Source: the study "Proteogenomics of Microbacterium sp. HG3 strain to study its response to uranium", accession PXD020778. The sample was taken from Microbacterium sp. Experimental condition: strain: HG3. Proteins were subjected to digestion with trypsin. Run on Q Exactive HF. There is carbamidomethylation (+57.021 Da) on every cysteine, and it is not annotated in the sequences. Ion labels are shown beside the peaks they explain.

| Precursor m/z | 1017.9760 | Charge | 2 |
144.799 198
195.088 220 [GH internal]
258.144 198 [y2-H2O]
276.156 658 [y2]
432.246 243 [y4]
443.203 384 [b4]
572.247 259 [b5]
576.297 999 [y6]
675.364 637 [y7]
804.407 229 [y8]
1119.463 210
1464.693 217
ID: TFGHENM[Oxidation]GEVIEVGSGVEK [good, 90%]
Calculated monoisotopic mass: 2033.9364 Da; Precursor error: +0.5 ppm; Matched intensity: 86%; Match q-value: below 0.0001; Observed mass: 2033.937 Da